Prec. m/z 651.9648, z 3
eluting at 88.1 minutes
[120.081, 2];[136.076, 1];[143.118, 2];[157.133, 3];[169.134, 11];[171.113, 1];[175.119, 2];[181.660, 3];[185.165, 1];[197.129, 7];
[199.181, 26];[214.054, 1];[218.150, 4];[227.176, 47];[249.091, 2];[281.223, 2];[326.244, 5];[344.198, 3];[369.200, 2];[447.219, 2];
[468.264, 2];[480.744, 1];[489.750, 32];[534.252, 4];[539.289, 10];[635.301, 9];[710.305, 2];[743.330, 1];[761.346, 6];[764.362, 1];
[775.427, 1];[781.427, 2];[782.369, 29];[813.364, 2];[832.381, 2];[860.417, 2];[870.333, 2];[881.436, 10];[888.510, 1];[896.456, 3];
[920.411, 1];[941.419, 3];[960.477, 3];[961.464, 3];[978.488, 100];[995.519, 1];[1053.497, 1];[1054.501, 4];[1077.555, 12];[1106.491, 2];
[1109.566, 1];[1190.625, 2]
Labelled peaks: y1 = 175.119, y5 = 710.305, y6 = 870.333, a2 = 185.165
Leading candidate: VLDALQSDELC[Carbamidomethyl]AC[Carbamidomethyl]NW[Trp->Kynurenin]R - about even
Neutral mass: 1952.873 Da

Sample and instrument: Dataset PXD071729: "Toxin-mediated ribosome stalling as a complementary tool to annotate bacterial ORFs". Species sampled: Mycobacterium tuberculosis H37Rv. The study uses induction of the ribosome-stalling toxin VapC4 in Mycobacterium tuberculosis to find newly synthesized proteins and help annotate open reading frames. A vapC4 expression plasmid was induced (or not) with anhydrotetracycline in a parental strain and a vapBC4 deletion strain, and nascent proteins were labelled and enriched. Digest: trypsin. Mass spectrometer: Orbitrap Eclipse.